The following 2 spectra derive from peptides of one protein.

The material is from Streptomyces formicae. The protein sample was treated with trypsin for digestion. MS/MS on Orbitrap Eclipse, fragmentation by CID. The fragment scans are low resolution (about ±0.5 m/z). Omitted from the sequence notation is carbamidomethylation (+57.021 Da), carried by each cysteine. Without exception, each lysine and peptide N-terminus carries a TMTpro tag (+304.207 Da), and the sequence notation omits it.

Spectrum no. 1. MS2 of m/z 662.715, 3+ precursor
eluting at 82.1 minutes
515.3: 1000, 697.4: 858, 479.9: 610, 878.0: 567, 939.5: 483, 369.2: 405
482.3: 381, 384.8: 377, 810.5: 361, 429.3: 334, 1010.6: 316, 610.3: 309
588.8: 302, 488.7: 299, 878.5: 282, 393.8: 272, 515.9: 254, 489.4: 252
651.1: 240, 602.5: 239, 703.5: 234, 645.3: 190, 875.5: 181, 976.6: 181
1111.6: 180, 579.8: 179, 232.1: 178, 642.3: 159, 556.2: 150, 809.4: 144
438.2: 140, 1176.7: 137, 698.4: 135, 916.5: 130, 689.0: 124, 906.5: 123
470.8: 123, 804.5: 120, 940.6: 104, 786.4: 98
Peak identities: y2 +GR 232.1; y3 +H 369.2; y4 +L 482.3; y5 +Q 610.3; y6 +S 697.4; y7 +L 810.5; y8 +E 939.5; y9 +A 1010.6; y10 +T 1111.6; y10^2 556.2; y12^2 +TA 642.3; b2 +LA 489.4; b3 +L 602.5; b4 +T 703.5; b5 +T 804.5; b6 +A 875.5; b7 +T 976.6; b9 +AE 1176.7; b9^2 588.8; b10^2 +L 645.3; b11^2 +S 689.0; b13^2 +QL 809.4; b14^2 +H 878.0; b15^2 +G 906.5; b5-18 786.4; b8-18^2 515.3; b9-18^2 579.8; y6 iso1 698.4; y8 iso1 940.6
First choice: LALTTATAELSQLHGR
Reliability: 0.99
Other possibilities: none found

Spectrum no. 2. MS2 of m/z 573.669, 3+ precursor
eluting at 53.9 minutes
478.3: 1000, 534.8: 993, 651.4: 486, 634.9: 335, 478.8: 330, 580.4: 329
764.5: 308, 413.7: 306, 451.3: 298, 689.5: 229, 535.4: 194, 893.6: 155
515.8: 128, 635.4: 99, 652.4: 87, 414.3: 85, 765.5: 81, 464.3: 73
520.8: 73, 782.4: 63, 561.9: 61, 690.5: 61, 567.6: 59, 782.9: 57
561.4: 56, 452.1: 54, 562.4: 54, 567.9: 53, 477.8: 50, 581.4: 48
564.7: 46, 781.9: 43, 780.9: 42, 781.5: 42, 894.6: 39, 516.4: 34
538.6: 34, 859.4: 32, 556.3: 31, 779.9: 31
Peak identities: y1 +K 451.3; y2 +E 580.4; y3 +A 651.4; y4 +L 764.5; y5 +E 893.6; y6^2 +H 515.8; b4 689.5; b5^2 +H 413.7; b6^2 +E 478.3; b7^2 +L 534.8; b9^2 +AE 634.9; y1 iso1 452.1; y2 iso1 581.4; y3 iso1 652.4; b4 iso1 690.5; y4 iso1 765.5; y5 iso1 894.6
First choice: SPTVHELAEK
Reliability: 0.99
Other possibilities: none found

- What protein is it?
  RNA polymerase sigma factor (KY5_5371c, A0A291QFA0).

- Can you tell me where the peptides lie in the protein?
  LALTTATAELSQLHGR (177-192), SPTVHELAEK (193-202).

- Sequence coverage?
  8% coverage, from 26 of 315 residues.